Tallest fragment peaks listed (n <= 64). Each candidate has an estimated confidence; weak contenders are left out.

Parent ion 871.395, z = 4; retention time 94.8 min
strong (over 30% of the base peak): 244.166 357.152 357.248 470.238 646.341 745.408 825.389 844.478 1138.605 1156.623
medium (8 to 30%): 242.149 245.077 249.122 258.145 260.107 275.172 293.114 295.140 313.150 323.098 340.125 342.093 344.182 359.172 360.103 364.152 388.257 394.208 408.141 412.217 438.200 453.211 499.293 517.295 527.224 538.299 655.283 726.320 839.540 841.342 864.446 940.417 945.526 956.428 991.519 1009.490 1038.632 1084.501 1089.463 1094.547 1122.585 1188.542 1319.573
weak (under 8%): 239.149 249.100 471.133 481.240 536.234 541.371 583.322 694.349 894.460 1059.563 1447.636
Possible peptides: {"TFDPYEHQAVMQVEDDEYEPNTVVEELQK": "very high"}
PTMs: none | Formula: C152H224N36O56S | Calculated monoisotopic mass: 3481.5508 Da | Explained intensity: 62% | Bond coverage: 15 of 28 | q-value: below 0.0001 | Source protein: Protein GrpE (grpE, A0A0B6ANH4) | Measured neutral mass: 3481.551 Da | Order not shown by the fragments: T1-F2, P4-A9, V13-E19, Q28-K29
Peak identities: {"242.15": "internal-LQ", "245.08": "internal-ED", "249.12": "b2", "258.15": "y2-NH3", "260.11": "internal-MQ", "275.17": "y2", "293.11": "internal-YE", "295.14": "internal-PNT-H2O", "313.15": "internal-PNT", "342.09": "internal-EDD-H2O", "359.17": "internal-VMQ", "360.10": "internal-EDD", "364.15": "b3", "388.26": "y3", "408.14": "internal-DEY", "412.22": "internal-PNTV", "499.29": "y4-H2O", "517.30": "y4", "527.22": "internal-PYEH", "536.23": "b9-H2O 2+", "646.34": "y5", "655.28": "internal-PYEHQ", "726.32": "internal-PYEHQA", "745.41": "y6", "844.48": "y7", "945.53": "y8", "1059.56": "y9", "1089.46": "b9", "1138.61": "y10-H2O", "1156.62": "y10", "1188.54": "b10", "1319.57": "b11", "1447.64": "b12"}

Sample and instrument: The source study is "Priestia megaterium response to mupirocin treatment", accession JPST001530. Organism of origin: Priestia megaterium NBRC 15308 = ATCC 14581. The sample: strain: NBRC 15308 (ATCC 14581). The digestion used trypsin. MS/MS acquired on Q Exactive.